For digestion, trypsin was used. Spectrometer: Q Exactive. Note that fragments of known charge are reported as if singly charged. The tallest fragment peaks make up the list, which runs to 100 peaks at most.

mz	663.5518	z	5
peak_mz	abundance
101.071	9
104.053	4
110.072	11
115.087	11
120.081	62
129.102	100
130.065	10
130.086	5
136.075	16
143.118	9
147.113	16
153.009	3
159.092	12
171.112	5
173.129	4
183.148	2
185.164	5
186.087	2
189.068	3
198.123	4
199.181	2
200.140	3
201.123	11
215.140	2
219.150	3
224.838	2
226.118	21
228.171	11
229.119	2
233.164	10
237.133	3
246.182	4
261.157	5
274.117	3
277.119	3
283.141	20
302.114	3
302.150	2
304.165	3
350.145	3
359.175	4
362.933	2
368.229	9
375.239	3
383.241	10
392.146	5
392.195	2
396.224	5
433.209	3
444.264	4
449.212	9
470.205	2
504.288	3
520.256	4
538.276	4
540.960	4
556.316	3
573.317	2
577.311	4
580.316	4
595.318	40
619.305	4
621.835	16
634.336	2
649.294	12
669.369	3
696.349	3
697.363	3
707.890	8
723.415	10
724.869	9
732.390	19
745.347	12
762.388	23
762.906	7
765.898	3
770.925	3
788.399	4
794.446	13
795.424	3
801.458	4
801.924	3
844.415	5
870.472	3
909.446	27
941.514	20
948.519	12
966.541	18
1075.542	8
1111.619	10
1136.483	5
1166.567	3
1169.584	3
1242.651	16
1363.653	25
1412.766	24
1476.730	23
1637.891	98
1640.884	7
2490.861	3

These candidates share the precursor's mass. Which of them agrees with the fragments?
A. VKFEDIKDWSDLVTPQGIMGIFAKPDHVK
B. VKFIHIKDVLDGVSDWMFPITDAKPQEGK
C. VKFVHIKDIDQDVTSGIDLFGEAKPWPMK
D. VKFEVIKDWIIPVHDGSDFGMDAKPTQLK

A, peptide VKFEDIKDWSDLVTPQGIMGIFAKPDHVK. Tally of matched b and y ions: 23 for A, 4 for B, 4 for C and 5 for D.

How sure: 99%
What each peak is: 129.102 (y1-H2O), 1637.891 (y15), 120.081 (imm(F)), 595.318 (y5), 1363.653 (b11), 1412.766 (y13), 1476.730 (b12), 226.118 (int. PQ), 941.514 (y8), 283.141 (int. PQG), 732.390 (b6), 1242.651 (y11), 621.835 (y11(2+)), 147.113 (y1), 794.446 (y7), 159.092 (imm(W)), 110.072 (imm(H)), 228.171 (b2), 201.123 (int. VT), 723.415 (y6), 1111.619 (y10), 383.241 (y3), 233.164 (int. IF-CO), 143.118 (int. GI-CO), 449.212 (int. PDHV), 101.071 (imm(Q)), 392.146 (int. FED), 130.086 (y1-NH3), 261.157 (int. IF), 396.224 (int. PQGI), 171.112 (int. GI), 246.182 (y2), 173.129 (int. VT-CO), 359.175 (int. GIMG), 198.123 (int. PQ-CO), 580.316 (y16(3+)), 104.053 (imm(M)), 788.399 (b13(2+)), 619.305 (b5), 577.311 (y5-H2O), 350.145 (int. PDH), 274.117 (int. WS), 770.925 (y14(2+)), 556.316 (y10(2+)), 237.133 (int. HV), 277.119 (int. FE), 504.288 (b4), 375.239 (b3), 669.369 (y12-H2O(2+)), 302.114 (int. DW), 189.068 (int. MG), 200.140 (int. AK), 186.087 (int. QG), 229.119 (int. DI)